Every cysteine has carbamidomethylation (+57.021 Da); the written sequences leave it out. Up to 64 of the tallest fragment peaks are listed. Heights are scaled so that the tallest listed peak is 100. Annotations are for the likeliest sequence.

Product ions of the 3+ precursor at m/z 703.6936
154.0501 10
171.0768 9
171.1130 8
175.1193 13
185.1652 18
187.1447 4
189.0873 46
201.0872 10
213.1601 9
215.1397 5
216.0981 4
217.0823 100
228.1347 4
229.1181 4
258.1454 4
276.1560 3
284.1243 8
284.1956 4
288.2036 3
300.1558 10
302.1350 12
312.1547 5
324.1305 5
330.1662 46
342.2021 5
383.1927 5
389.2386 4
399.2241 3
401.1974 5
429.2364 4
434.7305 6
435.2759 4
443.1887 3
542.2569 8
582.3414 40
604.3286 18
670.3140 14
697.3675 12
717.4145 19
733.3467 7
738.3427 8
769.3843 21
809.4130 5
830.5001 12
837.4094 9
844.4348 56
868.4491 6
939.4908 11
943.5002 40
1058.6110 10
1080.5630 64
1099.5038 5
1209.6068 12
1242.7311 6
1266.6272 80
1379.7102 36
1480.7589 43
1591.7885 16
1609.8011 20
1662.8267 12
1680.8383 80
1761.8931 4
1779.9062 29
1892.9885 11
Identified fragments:
internal VA 171.11
y1 175.12
internal LV-CO 185.17
internal TL-CO 187.14
a2 189.09
internal AE 201.09
internal LV 213.16
internal TL 215.14
b2 217.08
internal AET-H2O 284.12
internal LVA 284.20
y2 288.20
internal VAE 300.16
internal AET 302.14
b3-H2O 312.15
internal GEH 324.13
b3 330.17
internal ELV 342.20
b4 429.24
y3 435.28
y4 582.34
y5 697.37
y6 844.43
y7 943.50
y8 1080.56
y9 1209.61
y10 1266.63
y11 1379.71
y12 1480.76
y13-H2O 1591.79
y13 1609.80
y14-H2O 1662.83
y14 1680.84
y15-H2O 1761.89
y15 1779.91
y16 1892.99
Candidate peptides:
1) SELVAETLGEHVFDFFLR [confident, 99%]
Modified residues: none
Precursor mass error: +0.5 ppm
Intensity explained: 80%
Bonds covered: 16 of 17
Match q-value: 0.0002
Measured neutral mass: 2108.059 Da

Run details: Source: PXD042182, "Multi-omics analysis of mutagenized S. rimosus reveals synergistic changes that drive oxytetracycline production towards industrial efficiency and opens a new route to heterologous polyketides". Source species: Streptomyces rimosus subsp. rimosus. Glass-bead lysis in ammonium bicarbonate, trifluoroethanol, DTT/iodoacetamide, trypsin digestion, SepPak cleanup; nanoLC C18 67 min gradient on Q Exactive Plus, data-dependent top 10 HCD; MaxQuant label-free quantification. Sample details: material: cells. The peptides come from proteins digested with trypsin. The software merged each recognised isotope cluster into one peak at charge 1.